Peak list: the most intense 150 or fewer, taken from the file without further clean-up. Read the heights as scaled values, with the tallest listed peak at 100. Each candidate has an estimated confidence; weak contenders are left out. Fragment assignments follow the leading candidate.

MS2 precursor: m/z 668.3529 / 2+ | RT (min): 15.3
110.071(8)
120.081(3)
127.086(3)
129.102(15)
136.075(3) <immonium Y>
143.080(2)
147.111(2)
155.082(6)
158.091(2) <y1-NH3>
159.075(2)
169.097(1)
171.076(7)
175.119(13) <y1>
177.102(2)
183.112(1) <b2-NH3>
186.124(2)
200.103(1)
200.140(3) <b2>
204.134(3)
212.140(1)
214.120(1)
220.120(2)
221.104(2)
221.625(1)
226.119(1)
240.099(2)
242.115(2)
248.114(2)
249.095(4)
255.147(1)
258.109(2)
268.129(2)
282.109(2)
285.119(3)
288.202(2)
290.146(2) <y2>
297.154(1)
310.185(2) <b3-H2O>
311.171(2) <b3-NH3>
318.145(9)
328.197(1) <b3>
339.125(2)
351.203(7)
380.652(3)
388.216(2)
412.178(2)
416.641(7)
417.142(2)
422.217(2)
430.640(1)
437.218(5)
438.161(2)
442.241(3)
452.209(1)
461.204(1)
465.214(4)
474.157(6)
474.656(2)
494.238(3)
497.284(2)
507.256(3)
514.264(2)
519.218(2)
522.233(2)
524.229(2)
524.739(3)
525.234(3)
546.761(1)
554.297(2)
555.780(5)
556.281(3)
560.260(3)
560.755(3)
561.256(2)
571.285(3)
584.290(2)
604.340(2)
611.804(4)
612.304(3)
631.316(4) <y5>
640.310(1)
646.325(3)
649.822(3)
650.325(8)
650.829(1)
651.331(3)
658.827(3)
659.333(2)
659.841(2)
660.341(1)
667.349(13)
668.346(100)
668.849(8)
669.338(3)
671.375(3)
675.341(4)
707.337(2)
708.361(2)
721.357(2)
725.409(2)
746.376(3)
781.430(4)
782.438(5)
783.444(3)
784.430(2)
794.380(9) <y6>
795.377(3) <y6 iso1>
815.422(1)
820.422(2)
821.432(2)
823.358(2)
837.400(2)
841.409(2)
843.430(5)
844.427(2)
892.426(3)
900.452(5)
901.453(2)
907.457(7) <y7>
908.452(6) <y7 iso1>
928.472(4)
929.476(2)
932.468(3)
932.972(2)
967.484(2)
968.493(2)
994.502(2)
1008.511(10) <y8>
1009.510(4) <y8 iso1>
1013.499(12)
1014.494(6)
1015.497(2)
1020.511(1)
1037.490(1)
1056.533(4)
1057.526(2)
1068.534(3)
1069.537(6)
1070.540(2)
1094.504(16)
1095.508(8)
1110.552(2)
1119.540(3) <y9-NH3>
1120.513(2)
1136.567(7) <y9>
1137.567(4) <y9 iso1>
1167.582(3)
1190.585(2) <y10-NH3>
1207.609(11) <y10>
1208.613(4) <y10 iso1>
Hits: {"KAQTLYNNIDR": "firm, 99%"}
Share of listed intensity explained: 17%
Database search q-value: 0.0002
Source protein: Laminin subunit alpha-3 (LAMA3, A0AAA9RWY8)
Organism: Bos taurus
Precursor neutral mass: 1334.691 Da
Order not shown by the fragments: N7-I9

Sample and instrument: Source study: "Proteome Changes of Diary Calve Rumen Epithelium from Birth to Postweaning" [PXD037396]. The sample is from Bos taurus. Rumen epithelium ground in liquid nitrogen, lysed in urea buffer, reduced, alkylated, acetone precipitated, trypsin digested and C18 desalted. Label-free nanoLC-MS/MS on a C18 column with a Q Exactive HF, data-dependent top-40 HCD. The digesting enzyme was trypsin. Spectra were recorded on Q Exactive HF using HCD fragmentation.